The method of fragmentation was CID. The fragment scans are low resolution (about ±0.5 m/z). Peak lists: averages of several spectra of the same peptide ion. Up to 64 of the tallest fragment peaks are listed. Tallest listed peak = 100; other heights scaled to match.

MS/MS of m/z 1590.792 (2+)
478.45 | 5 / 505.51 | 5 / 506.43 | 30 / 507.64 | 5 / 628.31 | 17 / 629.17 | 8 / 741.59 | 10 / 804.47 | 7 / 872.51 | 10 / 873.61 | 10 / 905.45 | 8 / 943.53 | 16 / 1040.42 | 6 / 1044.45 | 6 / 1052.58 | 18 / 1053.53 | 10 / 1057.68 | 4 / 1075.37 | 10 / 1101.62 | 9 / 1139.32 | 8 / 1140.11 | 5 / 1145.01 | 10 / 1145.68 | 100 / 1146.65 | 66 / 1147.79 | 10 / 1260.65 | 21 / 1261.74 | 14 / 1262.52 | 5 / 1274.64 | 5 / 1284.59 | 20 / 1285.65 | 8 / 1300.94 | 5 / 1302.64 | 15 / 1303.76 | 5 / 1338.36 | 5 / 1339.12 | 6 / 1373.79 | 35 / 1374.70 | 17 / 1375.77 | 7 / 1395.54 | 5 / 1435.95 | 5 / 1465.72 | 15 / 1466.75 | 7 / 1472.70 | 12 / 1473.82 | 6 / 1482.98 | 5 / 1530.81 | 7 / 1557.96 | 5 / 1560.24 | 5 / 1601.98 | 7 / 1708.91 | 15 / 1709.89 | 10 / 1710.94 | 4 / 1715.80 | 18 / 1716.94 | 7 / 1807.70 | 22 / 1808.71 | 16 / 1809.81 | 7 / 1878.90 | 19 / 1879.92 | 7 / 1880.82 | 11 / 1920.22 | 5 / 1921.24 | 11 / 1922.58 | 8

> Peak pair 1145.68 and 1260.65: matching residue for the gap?
The residue matching the gap of 114.97 is aspartate (D), residue mass 115.03.

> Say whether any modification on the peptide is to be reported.
Yes, it carries a TMT 6/10/11-plex tag on the N-terminus.

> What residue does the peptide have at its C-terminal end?
R (arginine).

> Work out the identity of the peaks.
628.31 y6; 741.59 y7; 872.51 y8; 943.53 y9; 1044.45 y10; 1145.68 y11; 1260.65 y12; 1373.79 y13; 1472.70 y14; 1715.80 y16; 1878.90 y17; 1338.36 y24^2; 506.43 b2; 804.47 b5; 905.45 b6; 1052.58 b7; 1302.64 b9; 1465.72 b10; 1708.91 b12; 1807.70 b13; 1284.59 b9-H2O; 478.45 a2; 1274.64 a9; 629.17 y6+i; 1053.53 b7+i; 1146.65 y11+i; 1261.74 y12+i; 1303.76 b9+i; 1374.70 y13+i; 1466.75 b10+i; 1473.82 y14+i; 1709.89 b12+i; 1716.94 y16+i; 1808.71 b13+i; 1879.92 y17+i

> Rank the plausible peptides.
(tmt)-YIPSNTFSYYDQVLDTTAMLGAVPER
Confidence in the match: 0.99